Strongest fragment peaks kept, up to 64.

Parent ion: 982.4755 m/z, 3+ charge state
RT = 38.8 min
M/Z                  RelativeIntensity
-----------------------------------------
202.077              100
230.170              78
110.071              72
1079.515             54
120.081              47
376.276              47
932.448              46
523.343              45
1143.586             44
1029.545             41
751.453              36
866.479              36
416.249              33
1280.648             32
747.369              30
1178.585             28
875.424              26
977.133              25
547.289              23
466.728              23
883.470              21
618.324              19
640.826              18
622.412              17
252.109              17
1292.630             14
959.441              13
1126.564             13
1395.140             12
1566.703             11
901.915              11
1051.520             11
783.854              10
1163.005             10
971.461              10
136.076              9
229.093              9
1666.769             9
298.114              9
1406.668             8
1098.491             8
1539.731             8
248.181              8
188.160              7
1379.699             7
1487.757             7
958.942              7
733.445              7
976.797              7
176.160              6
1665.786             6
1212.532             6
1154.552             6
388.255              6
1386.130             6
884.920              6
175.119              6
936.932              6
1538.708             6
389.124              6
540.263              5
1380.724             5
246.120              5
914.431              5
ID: (+229.16)-WMAEQGFVNNC(+57.02)VHNYDEVFK(+229.16)
Certainty: 99%
PTMs: a TMT 6/10/11-plex tag on the N-terminus, carbamidomethylation on C11 and a TMT 6/10/11-plex tag on K20; Elemental formula: C127[13C]8H195N31[15N]2O37S2; Mass error: +0.2 ppm; Explained intensity: 74%; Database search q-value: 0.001
Assigned peaks: immonium H at 110.07; immonium F at 120.08; immonium Y at 136.08; int NN at 229.09; intact tag at 230.17; int HN at 252.11; y1 at 376.28; a1 at 388.26; int NNC(+57.02) at 389.12; b1 at 416.25; y2 at 523.34; b2 at 547.29; b3 at 618.32; y3 at 622.41; y8²⁺ at 640.83; y4-H2O at 733.45; b4 at 747.37; y4 at 751.45; y5 at 866.48; b5 at 875.42; b13²⁺ at 901.92; b6-H2O at 914.43; b6 at 932.45; b14²⁺ at 958.94; b14²⁺ M+1 at 959.44; precursor-NH3³⁺ at 976.80; y6 at 1029.55; a7 at 1051.52; b7 at 1079.52; y7-NH3 at 1126.56; y7 at 1143.59; b8 at 1178.59; y8 at 1280.65; b9 at 1292.63; b10 at 1406.67; a11 at 1538.71; y10 at 1539.73; b11 at 1566.70

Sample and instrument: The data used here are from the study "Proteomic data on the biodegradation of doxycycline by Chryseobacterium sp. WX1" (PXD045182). The sample was obtained from Chryseobacterium sp. P567. The sample: strain: WX1; material: cells; time: 24 h; medium: doxycycline degradation medium. Proteins were subjected to digestion with trypsin. Which instrument and fragmentation? Orbitrap Exploris 480 and HCD.